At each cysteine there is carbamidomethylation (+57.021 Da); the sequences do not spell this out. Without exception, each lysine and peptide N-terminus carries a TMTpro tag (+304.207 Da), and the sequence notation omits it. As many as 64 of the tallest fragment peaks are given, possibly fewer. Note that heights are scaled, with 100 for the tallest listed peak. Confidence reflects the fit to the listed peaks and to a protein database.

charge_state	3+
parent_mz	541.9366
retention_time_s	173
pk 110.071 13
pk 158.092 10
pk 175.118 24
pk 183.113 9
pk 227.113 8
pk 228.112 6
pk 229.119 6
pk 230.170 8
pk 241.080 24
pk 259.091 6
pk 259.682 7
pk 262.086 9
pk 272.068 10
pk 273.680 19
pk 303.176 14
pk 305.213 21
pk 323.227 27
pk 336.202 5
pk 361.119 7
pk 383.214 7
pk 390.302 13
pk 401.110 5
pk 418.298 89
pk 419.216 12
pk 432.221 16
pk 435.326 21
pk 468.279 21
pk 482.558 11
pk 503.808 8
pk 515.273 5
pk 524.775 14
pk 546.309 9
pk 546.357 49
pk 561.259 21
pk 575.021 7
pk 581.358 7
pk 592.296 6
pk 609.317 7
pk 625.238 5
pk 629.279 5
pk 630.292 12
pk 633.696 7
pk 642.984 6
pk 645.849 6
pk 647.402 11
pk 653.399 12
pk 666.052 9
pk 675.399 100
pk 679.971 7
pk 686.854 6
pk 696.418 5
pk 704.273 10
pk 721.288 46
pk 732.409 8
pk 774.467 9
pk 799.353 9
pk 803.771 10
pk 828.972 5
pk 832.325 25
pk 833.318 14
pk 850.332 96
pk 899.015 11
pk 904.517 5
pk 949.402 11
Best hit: LQEVECEEQR
How sure: very strong, 99%
PTMs: only the fixed ones | Precursor error: -0.9 ppm | Protein: Sorting nexin-1 (SNX1, Q13596) | Taxon: Homo sapiens | Residues whose order the peaks leave open: none
Fragment ions: {"y1": 175.12, "y2": 303.18, "y3": 432.22, "y4": 561.26, "y5": 721.29, "y6": 850.33, "y7": 949.40, "b1": 418.30, "b2": 546.36, "b3": 675.40, "b4": 774.47, "y1-17": 158.09, "y5-17": 704.27, "y6-18": 832.33, "y6-17": 833.32, "a1": 390.30, "a3": 647.40, "internal EV": 229.12, "internal EE-18": 241.08, "internal EE": 259.09, "tag ion": 305.21}

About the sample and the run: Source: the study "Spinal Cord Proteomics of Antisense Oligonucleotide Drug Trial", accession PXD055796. The origin of the sample is Homo sapiens. Sample details: run type: fraction series; material: spinal cord tissue; extract: high-pH reversed-phase peptide fraction; fraction: 23. Protein cleavage by trypsin. Mass spectrometer: Orbitrap Astral. Fragmentation method: HCD.